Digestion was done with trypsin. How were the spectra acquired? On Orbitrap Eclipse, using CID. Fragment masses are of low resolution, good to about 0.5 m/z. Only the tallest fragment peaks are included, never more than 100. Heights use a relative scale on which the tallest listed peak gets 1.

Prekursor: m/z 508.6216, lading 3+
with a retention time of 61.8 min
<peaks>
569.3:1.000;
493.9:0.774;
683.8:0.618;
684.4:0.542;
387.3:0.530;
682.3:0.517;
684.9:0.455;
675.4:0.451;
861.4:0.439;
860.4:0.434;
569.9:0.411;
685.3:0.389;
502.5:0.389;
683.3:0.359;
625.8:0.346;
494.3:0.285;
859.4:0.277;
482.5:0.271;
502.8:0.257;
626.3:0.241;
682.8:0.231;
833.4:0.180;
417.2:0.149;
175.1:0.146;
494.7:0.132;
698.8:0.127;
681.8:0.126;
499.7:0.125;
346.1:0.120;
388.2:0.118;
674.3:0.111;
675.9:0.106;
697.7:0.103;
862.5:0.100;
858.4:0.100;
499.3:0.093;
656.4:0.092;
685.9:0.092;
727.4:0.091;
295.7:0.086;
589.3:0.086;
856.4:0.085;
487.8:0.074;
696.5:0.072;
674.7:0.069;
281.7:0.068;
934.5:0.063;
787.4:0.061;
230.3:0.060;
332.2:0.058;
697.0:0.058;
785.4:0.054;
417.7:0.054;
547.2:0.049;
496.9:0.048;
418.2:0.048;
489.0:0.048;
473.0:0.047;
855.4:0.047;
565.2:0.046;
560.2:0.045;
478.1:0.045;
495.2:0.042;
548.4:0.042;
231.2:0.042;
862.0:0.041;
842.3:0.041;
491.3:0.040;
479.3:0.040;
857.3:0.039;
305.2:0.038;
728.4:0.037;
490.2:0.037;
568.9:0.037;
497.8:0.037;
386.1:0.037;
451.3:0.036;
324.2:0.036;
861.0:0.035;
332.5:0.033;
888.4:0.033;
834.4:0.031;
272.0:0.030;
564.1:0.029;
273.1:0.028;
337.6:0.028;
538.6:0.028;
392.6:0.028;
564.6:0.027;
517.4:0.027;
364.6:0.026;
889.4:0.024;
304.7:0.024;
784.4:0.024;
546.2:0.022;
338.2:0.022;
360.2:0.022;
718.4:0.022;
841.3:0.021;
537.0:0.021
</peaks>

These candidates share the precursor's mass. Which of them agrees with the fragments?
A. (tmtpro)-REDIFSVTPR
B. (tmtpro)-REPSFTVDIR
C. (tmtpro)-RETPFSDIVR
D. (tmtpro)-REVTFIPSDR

Choice C, (tmtpro)-RETPFSDIVR. Looking at matched b and y ions, we get 6 for A, 7 for B, 13 for C and 6 for D.

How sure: 99%
Fragment matches: 175.1: y1, 346.1: b3^2, 387.3: y3, 388.2: y3+i, 417.2: y7^2, 569.3: b7^2, 589.3: y5, 625.8: b8^2, 674.3: b3-NH3, 675.4: b9^2, 833.4: y7, 834.4: y7+i, 934.5: y8